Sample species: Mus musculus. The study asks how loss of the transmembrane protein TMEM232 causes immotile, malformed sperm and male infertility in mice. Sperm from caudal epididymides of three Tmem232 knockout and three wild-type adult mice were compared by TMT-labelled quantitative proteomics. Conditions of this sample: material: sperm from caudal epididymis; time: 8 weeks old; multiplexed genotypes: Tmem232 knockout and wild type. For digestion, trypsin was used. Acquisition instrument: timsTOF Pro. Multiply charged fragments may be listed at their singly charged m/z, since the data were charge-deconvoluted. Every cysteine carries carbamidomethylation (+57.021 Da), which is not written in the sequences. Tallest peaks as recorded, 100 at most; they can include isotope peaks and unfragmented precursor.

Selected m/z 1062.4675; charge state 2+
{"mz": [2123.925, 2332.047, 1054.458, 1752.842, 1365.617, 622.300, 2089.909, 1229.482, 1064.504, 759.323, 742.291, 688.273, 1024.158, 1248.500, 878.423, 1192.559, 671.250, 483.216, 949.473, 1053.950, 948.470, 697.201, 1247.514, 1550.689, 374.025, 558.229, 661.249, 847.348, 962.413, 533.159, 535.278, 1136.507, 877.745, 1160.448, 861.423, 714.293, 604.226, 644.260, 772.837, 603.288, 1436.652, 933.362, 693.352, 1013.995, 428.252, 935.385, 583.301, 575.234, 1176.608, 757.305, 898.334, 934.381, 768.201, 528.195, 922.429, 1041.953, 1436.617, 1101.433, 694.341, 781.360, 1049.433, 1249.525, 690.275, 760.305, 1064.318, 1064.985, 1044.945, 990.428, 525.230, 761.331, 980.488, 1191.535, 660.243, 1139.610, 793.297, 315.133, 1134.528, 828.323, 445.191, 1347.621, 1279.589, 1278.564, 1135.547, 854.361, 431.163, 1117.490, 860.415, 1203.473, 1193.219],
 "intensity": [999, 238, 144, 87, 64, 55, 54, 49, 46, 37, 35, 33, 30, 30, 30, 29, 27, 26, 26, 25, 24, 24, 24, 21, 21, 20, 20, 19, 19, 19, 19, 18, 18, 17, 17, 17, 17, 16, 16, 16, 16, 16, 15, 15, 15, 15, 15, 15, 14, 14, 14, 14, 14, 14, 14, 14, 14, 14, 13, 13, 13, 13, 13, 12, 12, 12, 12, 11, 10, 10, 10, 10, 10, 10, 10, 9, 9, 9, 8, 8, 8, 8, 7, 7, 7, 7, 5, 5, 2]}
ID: VTDEENASSGADAPSASDTTAK
Confidence in the match: 0.90
Mods: none | Monoisotopic mass: 2122.9138 Da | Share of listed intensity explained: 52% | Bonds covered: 13 of 21 | From protein: E3 SUMO-protein ligase RanBP2 (Ranbp2, Q9ERU9) | Location: 2028-2049 | Species: Mus musculus | Precursor neutral mass: 2122.920 Da
Peak annotations: b4 at 445.191 | y5 at 535.278 | y6 at 622.300 | b6-NH3 at 671.250 | b6 at 688.273 | y7 at 693.352 | b7-NH3 at 742.291 | b7 at 759.323 | y9-NH3 at 860.415 | b9 at 933.362 | y10 at 948.470 | y10+i at 949.473 | y20^2 at 962.413 | parent-NH3^2 at 1053.950 | y12-NH3 at 1117.490 | y12 at 1134.528 | y13 at 1191.535 | b13-H2O at 1229.482 | b13 at 1247.514 | y14 at 1278.564 | y15-H2O at 1347.621 | y15 at 1365.617 | y16 at 1436.652 | y17 at 1550.689 | parent at 2123.925